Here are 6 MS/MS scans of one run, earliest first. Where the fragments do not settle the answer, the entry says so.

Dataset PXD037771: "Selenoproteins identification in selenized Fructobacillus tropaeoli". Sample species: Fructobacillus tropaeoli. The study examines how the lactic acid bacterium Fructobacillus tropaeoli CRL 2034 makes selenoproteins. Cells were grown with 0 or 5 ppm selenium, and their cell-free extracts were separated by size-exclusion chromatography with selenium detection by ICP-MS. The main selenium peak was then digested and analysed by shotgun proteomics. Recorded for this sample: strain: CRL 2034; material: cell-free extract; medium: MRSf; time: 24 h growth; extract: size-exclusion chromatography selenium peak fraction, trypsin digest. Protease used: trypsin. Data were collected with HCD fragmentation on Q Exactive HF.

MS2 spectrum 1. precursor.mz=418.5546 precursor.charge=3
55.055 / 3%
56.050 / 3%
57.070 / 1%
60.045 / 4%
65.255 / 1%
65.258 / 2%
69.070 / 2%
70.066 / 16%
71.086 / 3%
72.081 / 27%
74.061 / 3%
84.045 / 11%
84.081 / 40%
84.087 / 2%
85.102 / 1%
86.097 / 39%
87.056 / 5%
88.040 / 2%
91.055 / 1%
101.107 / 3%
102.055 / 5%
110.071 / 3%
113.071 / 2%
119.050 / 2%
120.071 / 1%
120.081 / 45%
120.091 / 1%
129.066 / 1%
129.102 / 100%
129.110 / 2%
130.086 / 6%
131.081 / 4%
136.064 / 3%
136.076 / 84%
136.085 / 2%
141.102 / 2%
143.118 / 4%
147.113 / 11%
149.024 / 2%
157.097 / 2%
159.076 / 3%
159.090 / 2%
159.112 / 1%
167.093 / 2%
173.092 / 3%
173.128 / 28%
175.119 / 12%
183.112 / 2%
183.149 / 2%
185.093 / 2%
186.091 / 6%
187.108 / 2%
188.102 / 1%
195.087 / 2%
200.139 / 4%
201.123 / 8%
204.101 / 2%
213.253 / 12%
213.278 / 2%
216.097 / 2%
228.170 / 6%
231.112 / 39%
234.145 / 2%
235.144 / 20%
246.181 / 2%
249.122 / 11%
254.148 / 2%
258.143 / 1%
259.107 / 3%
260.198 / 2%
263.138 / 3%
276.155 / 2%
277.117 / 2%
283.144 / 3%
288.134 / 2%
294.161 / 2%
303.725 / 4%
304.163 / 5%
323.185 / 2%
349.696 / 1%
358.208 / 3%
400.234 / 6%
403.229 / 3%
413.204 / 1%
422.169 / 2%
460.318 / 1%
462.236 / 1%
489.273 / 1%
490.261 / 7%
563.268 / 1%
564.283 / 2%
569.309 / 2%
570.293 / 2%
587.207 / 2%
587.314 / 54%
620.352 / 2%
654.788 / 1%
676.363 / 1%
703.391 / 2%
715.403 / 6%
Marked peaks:
175.119 y1 +R
304.163 y2 +E
403.229 y3 +V
490.261 y4 +S
587.314 y5 +P
294.161 y5++
715.403 y6 +K
358.208 y6++
489.273 y8++ +YV
277.117 b2 +EF
569.309 y5-H2O
570.293 y5-NH3
349.696 y6-NH3++
259.107 b2-H2O
422.169 b3-H2O
102.055 a1
249.122 a2
413.204 int. PSVE
60.045 imm S
70.066 imm P
72.081 imm V
84.045 imm E-H2O
84.081 imm K-NH3
101.107 imm K
120.081 imm F
136.076 imm Y
Proposed peptide: EFYVKPSVER
Match probability: 99%
Molecular formula: C58H88N14O17 | Precursor mass error: -2.6 ppm | Observed mass: 1252.642 Da

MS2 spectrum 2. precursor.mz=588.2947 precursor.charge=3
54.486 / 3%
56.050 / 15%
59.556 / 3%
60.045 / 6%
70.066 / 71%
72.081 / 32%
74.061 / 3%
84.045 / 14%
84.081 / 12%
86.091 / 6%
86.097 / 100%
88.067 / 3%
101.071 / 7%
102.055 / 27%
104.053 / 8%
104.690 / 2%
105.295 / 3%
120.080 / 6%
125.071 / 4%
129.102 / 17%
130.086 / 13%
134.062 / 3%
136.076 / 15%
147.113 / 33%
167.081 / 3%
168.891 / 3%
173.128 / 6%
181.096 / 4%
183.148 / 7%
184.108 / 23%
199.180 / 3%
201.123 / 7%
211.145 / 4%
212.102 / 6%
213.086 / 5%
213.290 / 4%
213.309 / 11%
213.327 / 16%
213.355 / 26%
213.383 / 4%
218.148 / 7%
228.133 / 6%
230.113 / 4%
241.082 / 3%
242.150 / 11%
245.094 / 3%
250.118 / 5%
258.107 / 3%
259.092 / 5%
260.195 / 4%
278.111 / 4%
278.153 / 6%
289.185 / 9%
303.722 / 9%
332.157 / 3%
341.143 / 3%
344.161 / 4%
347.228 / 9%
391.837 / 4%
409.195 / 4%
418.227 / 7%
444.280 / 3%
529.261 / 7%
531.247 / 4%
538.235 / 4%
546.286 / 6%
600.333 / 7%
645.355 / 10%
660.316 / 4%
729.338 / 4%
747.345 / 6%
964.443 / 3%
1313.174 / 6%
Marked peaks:
147.113 y1 +K
74.061 y1++
218.148 y2 +A
289.185 y3 +A
418.227 y4 +E
546.286 y5 +Q
645.355 y6 +V
660.316 b6
747.345 b7 +S
129.102 y1-H2O
130.086 y1-NH3
201.123 y2-NH3
529.261 y5-NH3
729.338 b7-H2O
213.086 int. PD
228.133 int. VQ
230.113 int. QE-CO
241.082 int. EE-H2O
258.107 int. QE
259.092 int. EE
60.045 imm S
70.066 imm P
72.081 imm V
84.045 imm E-H2O
84.081 imm K-NH3
86.097 imm L/I
101.071 imm Q
102.055 imm E
136.076 imm Y
Proposed peptide: YGRPDASLEEVQEAAK
Match probability: 99%
Molecular formula: C75H119N21O28 | Precursor mass error: +5.1 ppm | Observed mass: 1761.862 Da

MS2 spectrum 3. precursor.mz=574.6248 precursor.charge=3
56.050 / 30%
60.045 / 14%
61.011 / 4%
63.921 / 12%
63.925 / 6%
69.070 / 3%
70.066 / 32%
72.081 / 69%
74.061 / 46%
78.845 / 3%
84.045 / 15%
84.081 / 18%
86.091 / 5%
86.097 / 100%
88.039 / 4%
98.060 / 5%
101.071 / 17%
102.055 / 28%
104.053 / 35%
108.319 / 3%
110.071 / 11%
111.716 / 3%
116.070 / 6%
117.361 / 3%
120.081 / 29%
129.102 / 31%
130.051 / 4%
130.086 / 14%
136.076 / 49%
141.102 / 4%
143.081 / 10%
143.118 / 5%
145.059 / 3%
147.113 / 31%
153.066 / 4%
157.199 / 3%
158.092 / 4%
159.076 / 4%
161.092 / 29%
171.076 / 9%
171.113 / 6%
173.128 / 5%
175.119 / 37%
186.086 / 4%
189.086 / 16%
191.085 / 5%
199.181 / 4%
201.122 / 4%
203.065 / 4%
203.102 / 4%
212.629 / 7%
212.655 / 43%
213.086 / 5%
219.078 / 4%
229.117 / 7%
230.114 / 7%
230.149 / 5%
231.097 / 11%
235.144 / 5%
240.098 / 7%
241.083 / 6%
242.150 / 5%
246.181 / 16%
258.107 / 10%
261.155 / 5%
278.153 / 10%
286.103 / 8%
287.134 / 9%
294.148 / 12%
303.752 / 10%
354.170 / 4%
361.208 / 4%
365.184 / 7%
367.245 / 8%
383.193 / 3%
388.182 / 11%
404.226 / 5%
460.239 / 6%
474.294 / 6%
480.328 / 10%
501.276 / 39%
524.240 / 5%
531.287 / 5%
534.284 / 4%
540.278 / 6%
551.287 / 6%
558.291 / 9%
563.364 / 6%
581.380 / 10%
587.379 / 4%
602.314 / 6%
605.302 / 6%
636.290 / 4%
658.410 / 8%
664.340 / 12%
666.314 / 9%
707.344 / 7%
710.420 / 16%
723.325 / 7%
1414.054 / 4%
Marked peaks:
147.113 y1 +K
74.061 y1++
278.153 y2 +M
636.290 y5 +QTE
707.344 y6 +A
354.170 y6++
367.245 b3 +RPI
480.328 b4 +I
581.380 b5 +T
710.420 b6 +E
129.102 y1-H2O
130.086 y1-NH3
175.119 b3-H2O++
563.364 b5-H2O
60.045 imm S
70.066 imm P
84.045 imm E-H2O
84.081 imm K-NH3
86.097 imm L/I
101.071 imm Q
102.055 imm E
104.053 imm M
Proposed peptide: RPIITEASM(ox)AQTEMK
Match probability: 65%
Alternatives: RPIITEASMAQTEM(ox)K (prob. 35%)
Too few site-determining ions to place the modification firmly.
Observed mass: 1720.853 Da

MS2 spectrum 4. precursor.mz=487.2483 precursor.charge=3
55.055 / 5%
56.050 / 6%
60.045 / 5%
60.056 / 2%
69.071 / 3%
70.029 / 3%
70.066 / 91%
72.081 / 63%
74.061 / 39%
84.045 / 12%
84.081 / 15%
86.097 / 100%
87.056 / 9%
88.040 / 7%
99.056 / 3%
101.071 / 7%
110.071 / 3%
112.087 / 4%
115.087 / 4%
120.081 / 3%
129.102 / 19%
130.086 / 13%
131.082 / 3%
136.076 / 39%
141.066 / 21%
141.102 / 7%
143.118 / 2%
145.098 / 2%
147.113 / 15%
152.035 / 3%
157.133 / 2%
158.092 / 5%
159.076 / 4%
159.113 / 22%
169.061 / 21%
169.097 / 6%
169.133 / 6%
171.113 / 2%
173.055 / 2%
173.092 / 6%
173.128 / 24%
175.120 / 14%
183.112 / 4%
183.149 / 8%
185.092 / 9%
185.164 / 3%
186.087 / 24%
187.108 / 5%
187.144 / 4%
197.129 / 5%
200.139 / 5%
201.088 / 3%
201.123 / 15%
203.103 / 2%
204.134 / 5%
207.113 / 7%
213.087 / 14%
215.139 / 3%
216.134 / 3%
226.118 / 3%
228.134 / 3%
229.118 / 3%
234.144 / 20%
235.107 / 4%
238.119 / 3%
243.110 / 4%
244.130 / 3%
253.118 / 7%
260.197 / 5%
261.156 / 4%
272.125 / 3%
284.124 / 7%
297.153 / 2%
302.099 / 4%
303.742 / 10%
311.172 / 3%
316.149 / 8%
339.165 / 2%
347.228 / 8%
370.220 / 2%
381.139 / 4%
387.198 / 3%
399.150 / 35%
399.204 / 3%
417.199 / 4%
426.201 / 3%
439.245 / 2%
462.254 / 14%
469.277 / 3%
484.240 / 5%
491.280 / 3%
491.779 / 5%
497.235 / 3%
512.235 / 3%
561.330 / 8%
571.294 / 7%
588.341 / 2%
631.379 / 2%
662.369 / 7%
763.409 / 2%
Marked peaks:
147.113 y1 +K
74.061 y1++
234.144 y2 +S
347.228 y3 +I
462.254 y4 +D
561.330 y5 +V
662.369 y6 +T
763.409 y7 +T
186.087 b2 +AN
129.102 y1-H2O
130.086 y1-NH3
216.134 y2-H2O
169.061 b2-NH3
381.139 b4-NH3
158.092 a2
173.128 int. TV-CO
183.112 int. TV-H2O
185.092 int. PD-CO
187.144 int. LT-CO
197.129 int. LT-H2O
201.123 int. TV
203.103 int. TT
213.087 int. PD
215.139 int. LT
229.118 int. DL
284.124 int. PDA
302.099 int. DAD
316.149 int. TVD
399.150 int. PDAD
417.199 int. TTVD
512.235 int. PDADL
60.045 imm S
70.066 imm P
72.081 imm V
84.081 imm K-NH3
86.097 imm L/I
87.056 imm N
88.040 imm D
Proposed peptide: ANPDADLTTVDISK
Match probability: 99%
Molecular formula: C61H102N16O25 | Precursor mass error: +2.0 ppm | Observed mass: 1458.723 Da

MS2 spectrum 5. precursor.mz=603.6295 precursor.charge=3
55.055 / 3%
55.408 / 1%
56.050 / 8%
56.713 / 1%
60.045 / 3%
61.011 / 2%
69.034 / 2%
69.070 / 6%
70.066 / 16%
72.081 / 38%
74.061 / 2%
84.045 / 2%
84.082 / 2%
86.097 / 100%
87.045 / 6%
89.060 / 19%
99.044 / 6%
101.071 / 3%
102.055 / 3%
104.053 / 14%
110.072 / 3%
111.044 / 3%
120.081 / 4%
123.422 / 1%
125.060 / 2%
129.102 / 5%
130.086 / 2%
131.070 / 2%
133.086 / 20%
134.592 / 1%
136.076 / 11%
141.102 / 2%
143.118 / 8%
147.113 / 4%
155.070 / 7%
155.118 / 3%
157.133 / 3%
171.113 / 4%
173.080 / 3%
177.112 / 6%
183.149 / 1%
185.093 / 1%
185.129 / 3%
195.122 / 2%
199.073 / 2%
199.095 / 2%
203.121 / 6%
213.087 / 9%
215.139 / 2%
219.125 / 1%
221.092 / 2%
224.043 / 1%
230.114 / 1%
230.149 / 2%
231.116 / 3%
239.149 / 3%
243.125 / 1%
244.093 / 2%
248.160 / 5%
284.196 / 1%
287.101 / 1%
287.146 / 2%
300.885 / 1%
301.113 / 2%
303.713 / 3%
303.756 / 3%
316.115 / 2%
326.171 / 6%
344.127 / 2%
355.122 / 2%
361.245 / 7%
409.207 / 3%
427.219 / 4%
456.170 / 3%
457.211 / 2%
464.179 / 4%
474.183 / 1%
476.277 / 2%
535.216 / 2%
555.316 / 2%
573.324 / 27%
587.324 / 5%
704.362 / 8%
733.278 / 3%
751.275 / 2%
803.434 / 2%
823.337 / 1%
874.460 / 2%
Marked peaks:
147.113 y1 +K
74.061 y1++
248.160 y2 +T
361.245 y3 +L
476.277 y4 +D
573.324 y5 +P
704.362 y6 +M
803.434 y7 +V
221.092 b2 +YG
464.179 b4 +QD
535.216 b5 +A
129.102 y1-H2O
130.086 y1-NH3
230.149 y2-H2O
555.316 y5-H2O
733.278 b7-H2O
143.118 int. AV-CO
157.133 int. AI-CO
171.113 int. AV
185.093 int. PD-CO
185.129 int. AI
203.121 int. VM-CO
213.087 int. PD
215.139 int. LT
231.116 int. VM
244.093 int. QD
284.196 int. IAV
301.113 int. GQD
316.115 int. DAE
326.171 int. PDL
344.127 int. MPD
427.219 int. PDLT
457.211 int. MPDL
60.045 imm S
70.066 imm P
72.081 imm V
84.045 imm E-H2O
84.082 imm K-NH3
86.097 imm L/I
101.071 imm Q
102.055 imm E
104.053 imm M
136.076 imm Y
Proposed peptide: YGQDAESAIAVMPDLTK
Match probability: 99%
Molecular formula: C78H125N19O28S | Precursor mass error: +0.3 ppm | Observed mass: 1807.867 Da

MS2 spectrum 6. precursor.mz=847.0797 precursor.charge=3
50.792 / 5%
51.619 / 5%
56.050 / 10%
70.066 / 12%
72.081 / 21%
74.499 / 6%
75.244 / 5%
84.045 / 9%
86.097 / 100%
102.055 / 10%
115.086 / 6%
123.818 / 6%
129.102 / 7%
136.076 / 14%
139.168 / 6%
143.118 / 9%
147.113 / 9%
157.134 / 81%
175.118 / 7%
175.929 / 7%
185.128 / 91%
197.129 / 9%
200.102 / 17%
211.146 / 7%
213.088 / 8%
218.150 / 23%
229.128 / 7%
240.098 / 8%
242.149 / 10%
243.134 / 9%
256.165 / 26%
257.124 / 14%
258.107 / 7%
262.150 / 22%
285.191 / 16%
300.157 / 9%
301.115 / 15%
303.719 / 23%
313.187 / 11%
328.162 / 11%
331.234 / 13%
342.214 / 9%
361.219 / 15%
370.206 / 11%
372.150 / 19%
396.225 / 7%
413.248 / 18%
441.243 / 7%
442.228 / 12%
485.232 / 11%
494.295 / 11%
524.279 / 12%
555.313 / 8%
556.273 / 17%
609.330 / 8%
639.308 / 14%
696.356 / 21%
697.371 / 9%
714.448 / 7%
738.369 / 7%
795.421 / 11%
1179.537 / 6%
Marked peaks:
175.118 y1 +R
262.150 y2 +S
361.219 y3 +V
524.279 y4 +Y
639.308 y5 +D
738.369 y6 +V
200.102 b3 +AAG
313.187 b4 +I
442.228 b5 +E
555.313 b6 +L
115.086 a2
285.191 a4
242.149 int. AGI
300.157 int. GIE
72.081 imm V
84.045 imm E-H2O
86.097 imm L/I
102.055 imm E
136.076 imm Y
Proposed peptide: AAGIELIETEQEM(ox)LEQVDYVSR
Match probability: 90%
Molecular formula: C108H175N27O41S | Precursor mass error: +0.5 ppm | Observed mass: 2538.217 Da
Apparently also in the isolation window: ALAGGADLVMVSDYLAK, 2+, precursor 847.45. Ions: y1 147.113, b2 185.128, y2 218.150, b3 256.165, y3 331.234, b5 370.206, b6 441.243, y4 494.295, b7 556.273, y6 696.356, y7 795.421